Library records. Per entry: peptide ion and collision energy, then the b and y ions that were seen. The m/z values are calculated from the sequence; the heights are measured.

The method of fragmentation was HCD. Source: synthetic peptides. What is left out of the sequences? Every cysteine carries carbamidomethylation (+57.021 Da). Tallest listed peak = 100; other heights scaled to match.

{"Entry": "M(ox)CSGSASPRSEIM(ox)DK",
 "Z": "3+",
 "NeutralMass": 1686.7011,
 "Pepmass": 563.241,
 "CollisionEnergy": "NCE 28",
 "data": [[147.113, 8, "y1"], [262.140, 4, "y2"], [308.073, 25, "b2"], [395.105, 6, "b3"], [496.247, 15, "y8(2+)"], [539.763, 23, "y9(2+)"], [575.282, 17, "y10(2+)"], [618.798, 13, "y11(2+)"], [647.309, 51, "y12(2+)"], [690.825, 100, "y13(2+)"], [770.840, 25, "y14(2+)"]]}

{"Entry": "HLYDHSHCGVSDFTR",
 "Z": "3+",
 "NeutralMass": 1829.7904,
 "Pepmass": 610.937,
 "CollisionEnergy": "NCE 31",
 "data": [[175.119, 13, "y1"], [251.150, 54, "b2"], [414.214, 4, "b3"], [423.235, 25, "y3"], [445.699, 12, "b7(2+)"], [525.714, 11, "b8(2+)"], [529.241, 19, "b4"], [538.262, 5, "y4"], [539.740, 27, "y9(2+)"], [554.225, 12, "b9(2+)"], [583.256, 23, "y10(2+)"], [603.759, 4, "b10(2+)"], [625.294, 23, "y5"], [651.786, 37, "y11(2+)"], [666.299, 6, "b5"], [704.789, 13, "b12(2+)"], [709.299, 12, "y12(2+)"], [724.362, 10, "y6"], [753.331, 12, "b6"], [781.384, 45, "y7"], [790.831, 100, "y13(2+)"], [847.373, 67, "y14(2+)"], [941.415, 56, "y8"], [1078.474, 18, "y9"], [1165.505, 11, "y10"]]}

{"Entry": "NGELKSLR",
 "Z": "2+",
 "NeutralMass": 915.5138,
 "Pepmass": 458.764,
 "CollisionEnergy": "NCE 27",
 "data": [[172.072, 44, "b2"], [175.119, 23, "y1"], [288.203, 6, "y2"], [301.114, 66, "b3"], [308.711, 17, "y5(2+)"], [373.232, 17, "y6(2+)"], [375.235, 71, "y3"], [401.743, 100, "y7(2+)"], [414.198, 11, "b4"], [503.330, 76, "y4"], [616.414, 96, "y5"], [742.409, 2, "b7"], [745.457, 24, "y6"], [802.478, 14, "y7"]]}

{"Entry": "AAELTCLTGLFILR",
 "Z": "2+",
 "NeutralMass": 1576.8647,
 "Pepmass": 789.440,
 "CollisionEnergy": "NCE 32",
 "data": [[143.081, 44, "b2"], [175.119, 17, "y1"], [272.124, 70, "b3"], [288.203, 15, "y2"], [385.208, 14, "b4"], [401.287, 11, "y3"], [486.256, 8, "b5"], [546.815, 1, "y9(2+)"], [548.355, 21, "y4"], [597.339, 2, "y10(2+)"], [646.286, 4, "b6"], [661.440, 9, "y5"], [718.461, 55, "y6"], [759.371, 3, "b7"], [819.509, 83, "y7"], [860.418, 2, "b8"], [932.593, 51, "y8"], [1030.524, 1, "b10"], [1092.623, 88, "y9"], [1193.671, 100, "y10"], [1306.755, 20, "y11"], [1435.798, 3, "y12"]]}

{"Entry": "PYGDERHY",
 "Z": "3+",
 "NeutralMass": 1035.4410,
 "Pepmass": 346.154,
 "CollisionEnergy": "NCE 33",
 "data": [[182.081, 37, "y1"], [238.124, 4, "y3(2+)"], [261.123, 7, "b2"], [302.646, 29, "y4(2+)"], [318.145, 8, "b3"], [319.140, 32, "y2"], [360.159, 10, "y5(2+)"], [388.670, 18, "y6(2+)"], [433.172, 12, "b4"], [470.201, 11, "y7(2+)"], [475.241, 23, "y3"], [604.284, 84, "y4"], [718.315, 3, "b6"], [719.311, 24, "y5"], [776.332, 100, "y6"]]}

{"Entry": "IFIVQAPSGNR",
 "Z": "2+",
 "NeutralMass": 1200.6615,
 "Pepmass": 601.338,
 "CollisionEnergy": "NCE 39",
 "data": [[175.119, 21, "y1"], [261.160, 100, "b2"], [265.638, 4, "y5(2+)"], [289.162, 1, "y2"], [346.183, 2, "y3"], [374.244, 14, "b3"], [433.215, 4, "y4"], [473.312, 2, "b4"], [530.268, 60, "y5"], [601.305, 60, "y6"], [729.364, 53, "y7"], [828.432, 56, "y8"], [941.516, 33, "y9"], [1088.585, 5, "y10"]]}